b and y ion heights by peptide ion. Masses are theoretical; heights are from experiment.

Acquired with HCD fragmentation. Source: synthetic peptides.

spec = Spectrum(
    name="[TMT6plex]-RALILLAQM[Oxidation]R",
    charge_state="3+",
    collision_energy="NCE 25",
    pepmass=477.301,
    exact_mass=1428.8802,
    moz=[175.119,193.639,229.158,261.129,285.700,317.671,322.154,342.242,374.213,398.784,450.213,455.326,490.845,521.250,554.874,628.392,634.334,747.418,796.561,909.645,973.586,980.682],
    rel=[50,10,14,4,20,11,6,45,6,96,24,100,61,83,90,31,63,38,22,6,5,9],
    label=["y1","b1 2+","b2 2+","y4 2+","b3 2+","y5 2+","y2","b4 2+","y6 2+","b5 2+","y3","b6 2+","b7 2+","y4","b8 2+","b9 2+","y5","y6","b5","b6","y8","b7"]
)

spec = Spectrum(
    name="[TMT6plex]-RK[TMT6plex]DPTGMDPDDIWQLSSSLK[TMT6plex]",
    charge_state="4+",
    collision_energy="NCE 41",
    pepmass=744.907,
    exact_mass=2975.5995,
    moz=[376.276,429.782,453.920,489.360,524.613,528.832,557.343,562.956,576.392,622.863,663.424,680.376,750.456,786.416,843.930,858.556,863.540,900.472,991.599,993.511,1057.541,1359.745],
    rel=[41,46,13,17,3,2,2,18,18,3,20,93,33,13,100,19,12,19,3,5,2,3],
    label=["y1","b3 2+","b8 3+","y2","b10 3+","b5 2+","b6 2+","b11 3+","y3","b7 2+","y4","b8 2+","y5","b10 2+","b11 2+","b3","y6","b12 2+","y7","b13 2+","b14 2+","b8"]
)

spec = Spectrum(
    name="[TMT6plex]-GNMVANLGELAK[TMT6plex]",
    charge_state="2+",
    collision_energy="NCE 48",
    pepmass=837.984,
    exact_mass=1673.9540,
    moz=[287.192,376.276,401.235,447.313,532.275,560.397,631.344,689.440,702.381,746.461,816.424,859.545,929.508,986.529,1115.572],
    rel=[30,36,100,25,85,12,45,2,27,8,27,2,5,4,4],
    label=["b1","y1","b2","y2","b3","y3","b4","y4","b5","y5","b6","y6","b7","b8","b9"]
)

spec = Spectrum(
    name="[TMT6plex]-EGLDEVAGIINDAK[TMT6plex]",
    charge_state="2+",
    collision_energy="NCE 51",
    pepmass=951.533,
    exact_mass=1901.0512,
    moz=[359.213,376.276,416.234,447.313,529.318,562.340,644.345,676.383,773.388,789.467,872.456,943.493,1000.515],
    rel=[52,17,45,28,18,3,100,3,41,1,10,6,5],
    label=["b1","y1","b2","y2","b3","y3","b4","y4","b5","y5","b6","b7","b8"]
)

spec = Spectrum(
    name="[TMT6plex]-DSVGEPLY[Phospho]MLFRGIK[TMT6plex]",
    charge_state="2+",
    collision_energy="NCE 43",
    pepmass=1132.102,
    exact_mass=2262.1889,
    moz=[345.197,376.276,432.229,489.360,531.298,546.381,588.319,702.482,717.362,773.925,814.414,849.551,927.498,962.635,1093.675],
    rel=[99,52,100,11,41,40,49,11,65,5,7,11,11,7,7],
    label=["b1","y1","b2","y2","b3","y3","b4","y4","b5","y10 2+","b6","y5","b7","y6","y7"]
)

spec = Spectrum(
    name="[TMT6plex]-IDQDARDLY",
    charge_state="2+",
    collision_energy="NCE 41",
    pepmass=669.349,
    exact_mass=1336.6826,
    moz=[182.081,295.165,343.254,458.281,464.756,522.270,566.293,586.340,637.330,701.367,752.357,772.404,880.416,995.443],
    rel=[9,4,22,63,7,15,6,19,99,100,5,17,23,10],
    label=["y1","y2","b1","b2","b6 2+","b7 2+","y4","b3","y5","b4","y6","b5","y7","y8"]
)

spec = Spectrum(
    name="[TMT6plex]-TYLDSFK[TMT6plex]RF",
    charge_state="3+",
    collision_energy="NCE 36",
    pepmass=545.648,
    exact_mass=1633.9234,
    moz=[166.086,322.187,331.218,340.226,413.760,457.276,494.281,514.790,571.332,607.365,652.864,657.379,722.392,809.424,913.546,1028.573,1141.657],
    rel=[3,2,9,1,2,100,21,1,2,12,10,12,84,8,2,2,1],
    label=["y1","y2","b1","y3 2+","y4 2+","y5 2+","b2","y6 2+","y7 2+","b3","y8 2+","b7 2+","b4","b5","y5","y6","y7"]
)

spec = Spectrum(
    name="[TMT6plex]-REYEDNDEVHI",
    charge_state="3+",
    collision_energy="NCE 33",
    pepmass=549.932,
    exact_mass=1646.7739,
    moz=[132.102,258.161,269.161,368.229,404.214,461.727,518.748,576.262,640.783,690.317,726.342,758.847,1151.517,1280.559,1379.628],
    rel=[2,1,28,5,3,17,2,40,100,68,2,3,1,5,1],
    label=["y1","b2 2+","y2","y3","b4 2+","b5 2+","b6 2+","b7 2+","b8 2+","b9 2+","y6","b10 2+","b7","b8","b9"]
)

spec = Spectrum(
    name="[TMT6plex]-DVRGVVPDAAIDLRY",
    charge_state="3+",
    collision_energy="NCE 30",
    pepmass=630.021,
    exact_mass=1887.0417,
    moz=[182.081,300.687,329.198,338.182,345.197,378.732,428.266,451.266,476.793,517.269,534.306,566.293,569.825,605.343,661.885,719.399,750.414,772.433,821.452,855.525,1033.531],
    rel=[2,5,2,1,22,6,15,100,2,4,44,2,7,13,3,58,1,8,6,2,2],
    label=["y1","b3 2+","b4 2+","y2","b1","b5 2+","b6 2+","y3","b7 2+","y9 2+","b8 2+","y4","b9 2+","b10 2+","b11 2+","b12 2+","y6","y14 2+","y7","b6","y9"]
)